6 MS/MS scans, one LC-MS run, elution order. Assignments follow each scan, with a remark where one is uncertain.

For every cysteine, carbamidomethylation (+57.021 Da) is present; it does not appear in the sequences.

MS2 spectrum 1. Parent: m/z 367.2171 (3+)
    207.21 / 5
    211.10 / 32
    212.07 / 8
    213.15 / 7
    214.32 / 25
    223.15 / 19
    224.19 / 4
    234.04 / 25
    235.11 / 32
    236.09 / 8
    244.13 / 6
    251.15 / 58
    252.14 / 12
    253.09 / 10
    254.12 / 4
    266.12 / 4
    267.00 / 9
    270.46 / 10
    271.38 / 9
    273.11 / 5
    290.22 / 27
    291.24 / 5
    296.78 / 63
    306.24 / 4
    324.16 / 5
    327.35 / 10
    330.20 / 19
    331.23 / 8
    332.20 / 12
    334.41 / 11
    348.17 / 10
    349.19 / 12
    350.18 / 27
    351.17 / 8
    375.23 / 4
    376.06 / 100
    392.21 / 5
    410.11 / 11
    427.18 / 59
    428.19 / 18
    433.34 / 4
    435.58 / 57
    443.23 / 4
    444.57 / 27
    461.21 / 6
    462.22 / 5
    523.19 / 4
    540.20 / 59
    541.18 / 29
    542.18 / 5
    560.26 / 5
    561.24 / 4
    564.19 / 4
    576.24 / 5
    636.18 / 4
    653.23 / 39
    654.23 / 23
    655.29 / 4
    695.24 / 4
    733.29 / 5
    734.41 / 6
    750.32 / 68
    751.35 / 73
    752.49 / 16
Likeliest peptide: VLHPLIHDR
Estimated probability: 99%
Formula: C50H82N16O12 | Precursor error: -0.3 ppm | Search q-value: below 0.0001 | Taxon: Bacillus subtilis | Order not fixed by the main ion series: D8-R9
Fragment assignments:
    207.21 / 5 (none)
    211.10 / 32 (none)
    212.07 / 8 (none)
    213.15 / 7 (none)
    214.32 / 25 (none)
    223.15 / 19 (none)
    224.19 / 4 (none)
    234.04 / 25 (none)
    235.11 / 32 (none)
    236.09 / 8 (none)
    244.13 / 6 (none)
    251.15 / 58 (y6 3+)
    252.14 / 12 (none)
    253.09 / 10 (none)
    254.12 / 4 (none)
    266.12 / 4 (none)
    267.00 / 9 (none)
    270.46 / 10 (none)
    271.38 / 9 (none)
    273.11 / 5 (y2-NH3)
    290.22 / 27 (y2)
    291.24 / 5 (none)
    296.78 / 63 (y7 3+)
    306.24 / 4 (none)
    324.16 / 5 (none)
    327.35 / 10 (y5 2+)
    330.20 / 19 (none)
    331.23 / 8 (none)
    332.20 / 12 (b3-H2O)
    334.41 / 11 (y8 3+)
    348.17 / 10 (none)
    349.19 / 12 (none)
    350.18 / 27 (b3)
    351.17 / 8 (b3 isotope)
    375.23 / 4 (none)
    376.06 / 100 (y6 2+)
    392.21 / 5 (none)
    410.11 / 11 (y3-NH3)
    427.18 / 59 (y3)
    428.19 / 18 (y3 isotope)
    433.34 / 4 (none)
    435.58 / 57 (none)
    443.23 / 4 (none)
    444.57 / 27 (none)
    461.21 / 6 (none)
    462.22 / 5 (none)
    523.19 / 4 (none)
    540.20 / 59 (y4)
    541.18 / 29 (none)
    542.18 / 5 (none)
    560.26 / 5 (b5)
    561.24 / 4 (none)
    564.19 / 4 (none)
    576.24 / 5 (none)
    636.18 / 4 (none)
    653.23 / 39 (y5)
    654.23 / 23 (none)
    655.29 / 4 (none)
    695.24 / 4 (none)
    733.29 / 5 (none)
    734.41 / 6 (none)
    750.32 / 68 (y6)
    751.35 / 73 (none)
    752.49 / 16 (none)

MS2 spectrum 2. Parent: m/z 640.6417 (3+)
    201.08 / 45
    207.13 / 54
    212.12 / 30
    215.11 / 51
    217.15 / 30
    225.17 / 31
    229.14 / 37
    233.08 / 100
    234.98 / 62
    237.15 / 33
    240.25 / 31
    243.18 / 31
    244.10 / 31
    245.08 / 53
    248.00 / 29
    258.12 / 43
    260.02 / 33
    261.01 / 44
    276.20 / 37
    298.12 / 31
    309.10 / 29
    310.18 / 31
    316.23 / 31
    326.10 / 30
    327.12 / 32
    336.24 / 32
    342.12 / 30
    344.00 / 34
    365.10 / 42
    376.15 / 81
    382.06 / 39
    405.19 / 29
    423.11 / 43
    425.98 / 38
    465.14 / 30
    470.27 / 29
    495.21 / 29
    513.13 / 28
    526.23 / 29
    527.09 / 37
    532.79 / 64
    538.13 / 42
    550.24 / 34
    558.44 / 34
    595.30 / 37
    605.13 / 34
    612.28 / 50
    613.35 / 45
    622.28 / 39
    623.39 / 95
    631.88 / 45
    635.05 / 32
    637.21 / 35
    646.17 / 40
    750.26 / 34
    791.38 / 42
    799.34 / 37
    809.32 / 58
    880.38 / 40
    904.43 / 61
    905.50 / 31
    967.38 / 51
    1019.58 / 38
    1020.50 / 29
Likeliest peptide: TLDAVHVDTSMLVM(+15.99)DEK
Estimated probability: 85%
Formula: C80H134N20O30S2 | Precursor error: +0.9 ppm | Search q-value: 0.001 | Taxon: Bacillus subtilis | Order not fixed by the main ion series: T1-L2, D3-M11, M14-D15, E16-K17
Fragment assignments:
    201.08 / 45 (none)
    207.13 / 54 (none)
    212.12 / 30 (none)
    215.11 / 51 (b2)
    217.15 / 30 (none)
    225.17 / 31 (none)
    229.14 / 37 (none)
    233.08 / 100 (none)
    234.98 / 62 (none)
    237.15 / 33 (none)
    240.25 / 31 (none)
    243.18 / 31 (none)
    244.10 / 31 (none)
    245.08 / 53 (none)
    248.00 / 29 (none)
    258.12 / 43 (none)
    260.02 / 33 (none)
    261.01 / 44 (none)
    276.20 / 37 (y2)
    298.12 / 31 (none)
    309.10 / 29 (none)
    310.18 / 31 (none)
    316.23 / 31 (none)
    326.10 / 30 (none)
    327.12 / 32 (none)
    336.24 / 32 (none)
    342.12 / 30 (none)
    344.00 / 34 (none)
    365.10 / 42 (none)
    376.15 / 81 (none)
    382.06 / 39 (none)
    405.19 / 29 (none)
    423.11 / 43 (none)
    425.98 / 38 (none)
    465.14 / 30 (none)
    470.27 / 29 (none)
    495.21 / 29 (none)
    513.13 / 28 (none)
    526.23 / 29 (y9-H2O 2+)
    527.09 / 37 (none)
    532.79 / 64 (none)
    538.13 / 42 (y4)
    550.24 / 34 (none)
    558.44 / 34 (none)
    595.30 / 37 (none)
    605.13 / 34 (none)
    612.28 / 50 (none)
    613.35 / 45 (none)
    622.28 / 39 (none)
    623.39 / 95 (none)
    631.88 / 45 (none)
    635.05 / 32 (none)
    637.21 / 35 (y5)
    646.17 / 40 (none)
    750.26 / 34 (y6)
    791.38 / 42 (none)
    799.34 / 37 (none)
    809.32 / 58 (none)
    880.38 / 40 (none)
    904.43 / 61 (none)
    905.50 / 31 (none)
    967.38 / 51 (none)
    1019.58 / 38 (none)
    1020.50 / 29 (none)

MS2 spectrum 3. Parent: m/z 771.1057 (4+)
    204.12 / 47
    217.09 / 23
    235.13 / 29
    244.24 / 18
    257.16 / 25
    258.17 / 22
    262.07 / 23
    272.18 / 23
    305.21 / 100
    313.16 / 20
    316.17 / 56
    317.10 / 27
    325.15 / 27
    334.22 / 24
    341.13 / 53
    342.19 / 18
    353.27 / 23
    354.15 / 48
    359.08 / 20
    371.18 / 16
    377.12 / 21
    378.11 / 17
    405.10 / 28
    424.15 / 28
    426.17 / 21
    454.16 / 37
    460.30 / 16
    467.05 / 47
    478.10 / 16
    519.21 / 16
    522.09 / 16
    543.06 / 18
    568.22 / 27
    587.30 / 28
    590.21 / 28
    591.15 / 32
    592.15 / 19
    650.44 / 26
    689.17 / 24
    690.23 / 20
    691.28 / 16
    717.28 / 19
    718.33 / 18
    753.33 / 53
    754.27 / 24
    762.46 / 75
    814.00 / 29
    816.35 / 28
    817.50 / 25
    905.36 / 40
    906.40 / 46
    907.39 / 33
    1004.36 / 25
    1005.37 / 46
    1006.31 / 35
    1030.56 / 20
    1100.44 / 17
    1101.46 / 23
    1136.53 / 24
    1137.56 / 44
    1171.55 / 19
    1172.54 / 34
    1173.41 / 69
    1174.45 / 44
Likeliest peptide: GHNNVQGACDMGTLPGWLPGYQHITDDK
Estimated probability: 90%
Formula: C132H197N39O43S2 | Precursor error: +2.2 ppm | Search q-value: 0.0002 | Taxon: Bacillus subtilis | Order not fixed by the main ion series: G1-V5, A8-L14, P15-L18, P19-H23, D27-K28
Fragment assignments:
    204.12 / 47 (none)
    217.09 / 23 (none)
    235.13 / 29 (none)
    244.24 / 18 (none)
    257.16 / 25 (none)
    258.17 / 22 (none)
    262.07 / 23 (y2)
    272.18 / 23 (none)
    305.21 / 100 (none)
    313.16 / 20 (none)
    316.17 / 56 (none)
    317.10 / 27 (none)
    325.15 / 27 (none)
    334.22 / 24 (none)
    341.13 / 53 (none)
    342.19 / 18 (none)
    353.27 / 23 (none)
    354.15 / 48 (b7 2+)
    359.08 / 20 (y3-H2O)
    371.18 / 16 (none)
    377.12 / 21 (y3)
    378.11 / 17 (none)
    405.10 / 28 (b4-H2O)
    424.15 / 28 (none)
    426.17 / 21 (none)
    454.16 / 37 (none)
    460.30 / 16 (y4-H2O)
    467.05 / 47 (none)
    478.10 / 16 (y4)
    519.21 / 16 (none)
    522.09 / 16 (b5)
    543.06 / 18 (y14 3+)
    568.22 / 27 (none)
    587.30 / 28 (y10 2+)
    590.21 / 28 (none)
    591.15 / 32 (y5)
    592.15 / 19 (none)
    650.44 / 26 (b6)
    689.17 / 24 (none)
    690.23 / 20 (none)
    691.28 / 16 (none)
    717.28 / 19 (none)
    718.33 / 18 (none)
    753.33 / 53 (none)
    754.27 / 24 (none)
    762.46 / 75 (none)
    814.00 / 29 (y14 2+)
    816.35 / 28 (none)
    817.50 / 25 (none)
    905.36 / 40 (none)
    906.40 / 46 (none)
    907.39 / 33 (none)
    1004.36 / 25 (none)
    1005.37 / 46 (none)
    1006.31 / 35 (none)
    1030.56 / 20 (none)
    1100.44 / 17 (none)
    1101.46 / 23 (none)
    1136.53 / 24 (none)
    1137.56 / 44 (none)
    1171.55 / 19 (none)
    1172.54 / 34 (none)
    1173.41 / 69 (y10)
    1174.45 / 44 (y10 isotope)

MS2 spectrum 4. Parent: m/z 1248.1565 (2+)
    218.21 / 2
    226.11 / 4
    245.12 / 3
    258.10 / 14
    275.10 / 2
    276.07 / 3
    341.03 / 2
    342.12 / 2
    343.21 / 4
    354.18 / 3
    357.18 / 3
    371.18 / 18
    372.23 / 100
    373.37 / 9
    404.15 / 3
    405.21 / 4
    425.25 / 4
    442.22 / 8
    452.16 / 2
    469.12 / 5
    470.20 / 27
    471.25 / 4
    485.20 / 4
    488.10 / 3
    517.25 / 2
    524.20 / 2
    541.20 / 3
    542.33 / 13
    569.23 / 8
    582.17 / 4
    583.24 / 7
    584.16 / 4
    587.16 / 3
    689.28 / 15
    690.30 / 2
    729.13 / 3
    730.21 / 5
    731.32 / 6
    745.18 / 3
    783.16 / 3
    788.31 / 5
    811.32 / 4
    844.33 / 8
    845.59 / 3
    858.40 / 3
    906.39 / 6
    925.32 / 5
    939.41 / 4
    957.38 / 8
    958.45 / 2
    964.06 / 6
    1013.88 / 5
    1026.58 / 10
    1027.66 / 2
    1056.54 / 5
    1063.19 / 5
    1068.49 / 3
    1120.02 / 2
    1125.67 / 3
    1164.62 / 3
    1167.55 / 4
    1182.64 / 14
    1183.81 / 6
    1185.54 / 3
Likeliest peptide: GAELVVDCLVEQGVTHVFGIPGAK
Estimated probability: 99%
Formula: C111H179N29O34S | Precursor error: +3.8 ppm | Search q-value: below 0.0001 | Taxon: Bacillus subtilis | Order not fixed by the main ion series: G1-E3, T15-V17, A23-K24
Fragment assignments:
    218.21 / 2 (y2)
    226.11 / 4 (none)
    245.12 / 3 (none)
    258.10 / 14 (b3)
    275.10 / 2 (y3)
    276.07 / 3 (none)
    341.03 / 2 (none)
    342.12 / 2 (none)
    343.21 / 4 (a4)
    354.18 / 3 (none)
    357.18 / 3 (none)
    371.18 / 18 (b4)
    372.23 / 100 (y4)
    373.37 / 9 (y4 isotope)
    404.15 / 3 (none)
    405.21 / 4 (none)
    425.25 / 4 (none)
    442.22 / 8 (a5)
    452.16 / 2 (b5-H2O)
    469.12 / 5 (none)
    470.20 / 27 (b5)
    471.25 / 4 (b5 isotope)
    485.20 / 4 (y5)
    488.10 / 3 (none)
    517.25 / 2 (none)
    524.20 / 2 (none)
    541.20 / 3 (none)
    542.33 / 13 (y6)
    569.23 / 8 (b6)
    582.17 / 4 (none)
    583.24 / 7 (none)
    584.16 / 4 (none)
    587.16 / 3 (none)
    689.28 / 15 (y7)
    690.30 / 2 (y7 isotope)
    729.13 / 3 (none)
    730.21 / 5 (none)
    731.32 / 6 (none)
    745.18 / 3 (none)
    783.16 / 3 (none)
    788.31 / 5 (none)
    811.32 / 4 (none)
    844.33 / 8 (b8)
    845.59 / 3 (none)
    858.40 / 3 (none)
    906.39 / 6 (y17 2+)
    925.32 / 5 (none)
    939.41 / 4 (b9-H2O)
    957.38 / 8 (b9)
    958.45 / 2 (b9 isotope)
    964.06 / 6 (none)
    1013.88 / 5 (none)
    1026.58 / 10 (y10)
    1027.66 / 2 (y10 isotope)
    1056.54 / 5 (b10)
    1063.19 / 5 (none)
    1068.49 / 3 (none)
    1120.02 / 2 (none)
    1125.67 / 3 (y11)
    1164.62 / 3 (y12-H2O)
    1167.55 / 4 (b11-H2O)
    1182.64 / 14 (y12)
    1183.81 / 6 (y12 isotope)
    1185.54 / 3 (b11)

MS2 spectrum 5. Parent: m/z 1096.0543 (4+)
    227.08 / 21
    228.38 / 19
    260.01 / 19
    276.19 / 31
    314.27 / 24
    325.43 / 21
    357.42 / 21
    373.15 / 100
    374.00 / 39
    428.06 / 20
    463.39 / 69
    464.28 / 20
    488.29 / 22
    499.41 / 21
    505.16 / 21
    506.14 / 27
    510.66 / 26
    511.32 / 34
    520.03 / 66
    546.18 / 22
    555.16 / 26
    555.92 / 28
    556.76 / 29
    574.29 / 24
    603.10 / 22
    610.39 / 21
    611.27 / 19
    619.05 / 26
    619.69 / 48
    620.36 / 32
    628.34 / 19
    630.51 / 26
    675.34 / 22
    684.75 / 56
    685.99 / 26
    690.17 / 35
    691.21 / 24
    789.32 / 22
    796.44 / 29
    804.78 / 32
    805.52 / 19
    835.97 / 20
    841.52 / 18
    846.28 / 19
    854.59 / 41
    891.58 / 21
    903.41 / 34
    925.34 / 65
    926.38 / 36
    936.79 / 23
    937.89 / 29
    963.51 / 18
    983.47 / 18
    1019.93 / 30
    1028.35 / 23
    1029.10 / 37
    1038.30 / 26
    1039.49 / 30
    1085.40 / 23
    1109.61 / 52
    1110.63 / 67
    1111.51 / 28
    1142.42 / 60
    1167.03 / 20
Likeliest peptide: ETIREPQALAQMIENFDINIM(+15.99)QATPTLWHALVTSEPEK
Estimated probability: 65%
Other contenders: ETIREPQALAQM(+15.99)IENFDINIMQATPTLWHALVTSEPEK (prob. 25%)
Taxon: Bacillus subtilis
Fragment assignments, assuming the first:
    227.08 / 21 (none)
    228.38 / 19 (none)
    260.01 / 19 (none)
    276.19 / 31 (y2)
    314.27 / 24 (none)
    325.43 / 21 (none)
    357.42 / 21 (none)
    373.15 / 100 (y3)
    374.00 / 39 (none)
    428.06 / 20 (b7 2+)
    463.39 / 69 (b8 2+)
    464.28 / 20 (none)
    488.29 / 22 (none)
    499.41 / 21 (none)
    505.16 / 21 (none)
    506.14 / 27 (none)
    510.66 / 26 (none)
    511.32 / 34 (none)
    520.03 / 66 (b9 2+)
    546.18 / 22 (none)
    555.16 / 26 (none)
    555.92 / 28 (none)
    556.76 / 29 (none)
    574.29 / 24 (none)
    603.10 / 22 (none)
    610.39 / 21 (none)
    611.27 / 19 (none)
    619.05 / 26 (none)
    619.69 / 48 (b11 2+)
    620.36 / 32 (none)
    628.34 / 19 (none)
    630.51 / 26 (none)
    675.34 / 22 (none)
    684.75 / 56 (b12 2+)
    685.99 / 26 (none)
    690.17 / 35 (y6)
    691.21 / 24 (none)
    789.32 / 22 (y7)
    796.44 / 29 (none)
    804.78 / 32 (none)
    805.52 / 19 (none)
    835.97 / 20 (none)
    841.52 / 18 (none)
    846.28 / 19 (none)
    854.59 / 41 (b7)
    891.58 / 21 (none)
    903.41 / 34 (none)
    925.34 / 65 (b8)
    926.38 / 36 (b8 isotope)
    936.79 / 23 (b16 2+)
    937.89 / 29 (none)
    963.51 / 18 (none)
    983.47 / 18 (none)
    1019.93 / 30 (none)
    1028.35 / 23 (none)
    1029.10 / 37 (none)
    1038.30 / 26 (none)
    1039.49 / 30 (none)
    1085.40 / 23 (none)
    1109.61 / 52 (b10)
    1110.63 / 67 (y10)
    1111.51 / 28 (y10 isotope)
    1142.42 / 60 (none)
    1167.03 / 20 (none)

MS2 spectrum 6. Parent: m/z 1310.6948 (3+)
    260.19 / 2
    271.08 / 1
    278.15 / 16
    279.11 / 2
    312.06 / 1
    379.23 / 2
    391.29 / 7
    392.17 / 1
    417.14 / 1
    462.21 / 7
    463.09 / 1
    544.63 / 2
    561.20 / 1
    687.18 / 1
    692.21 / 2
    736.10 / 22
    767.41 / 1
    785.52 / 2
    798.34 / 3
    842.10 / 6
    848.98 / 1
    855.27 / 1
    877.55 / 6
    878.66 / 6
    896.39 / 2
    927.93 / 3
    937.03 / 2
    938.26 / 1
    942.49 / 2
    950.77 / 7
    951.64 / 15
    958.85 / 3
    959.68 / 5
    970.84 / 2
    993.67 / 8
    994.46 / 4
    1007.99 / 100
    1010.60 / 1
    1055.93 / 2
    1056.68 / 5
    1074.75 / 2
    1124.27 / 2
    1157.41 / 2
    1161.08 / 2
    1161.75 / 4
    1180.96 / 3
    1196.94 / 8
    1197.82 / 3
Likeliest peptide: MRELGMLTRPLGDVIAFLPPLASTAEELSEMVAIMK
Estimated probability: 90%
Formula: C174H293N43O51S4 | Precursor error: +2.2 ppm | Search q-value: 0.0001 | Taxon: Bacillus subtilis | Order not fixed by the main ion series: M1-D13, F17-L18, P20-L21, S23-E30, M31-V32, M35-K36
Fragment assignments:
    260.19 / 2 (none)
    271.08 / 1 (none)
    278.15 / 16 (y2)
    279.11 / 2 (none)
    312.06 / 1 (none)
    379.23 / 2 (none)
    391.29 / 7 (y3)
    392.17 / 1 (y3 isotope)
    417.14 / 1 (none)
    462.21 / 7 (y4)
    463.09 / 1 (y4 isotope)
    544.63 / 2 (none)
    561.20 / 1 (none)
    687.18 / 1 (none)
    692.21 / 2 (y6)
    736.10 / 22 (b13 2+)
    767.41 / 1 (none)
    785.52 / 2 (b14 2+)
    798.34 / 3 (none)
    842.10 / 6 (b15 2+)
    848.98 / 1 (none)
    855.27 / 1 (none)
    877.55 / 6 (b16 2+)
    878.66 / 6 (none)
    896.39 / 2 (none)
    927.93 / 3 (none)
    937.03 / 2 (none)
    938.26 / 1 (none)
    942.49 / 2 (none)
    950.77 / 7 (none)
    951.64 / 15 (none)
    958.85 / 3 (y18 2+)
    959.68 / 5 (none)
    970.84 / 2 (none)
    993.67 / 8 (none)
    994.46 / 4 (none)
    1007.99 / 100 (b18 2+)
    1010.60 / 1 (none)
    1055.93 / 2 (b19 2+)
    1056.68 / 5 (none)
    1074.75 / 2 (none)
    1124.27 / 2 (none)
    1157.41 / 2 (none)
    1161.08 / 2 (b21 2+)
    1161.75 / 4 (none)
    1180.96 / 3 (none)
    1196.94 / 8 (b22 2+)
    1197.82 / 3 (none)

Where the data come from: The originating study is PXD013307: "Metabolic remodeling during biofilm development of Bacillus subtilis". Source species: Bacillus subtilis subsp. subtilis NCIB 3610 = ATCC 6051 = DSM 10. The sample: strain: NCIB 3610; material: pellicle biofilm cells; time: 28 h. The enzyme used for digestion was trypsin. Fragmented by HCD. The fragment scans are low resolution (about ±0.5 m/z).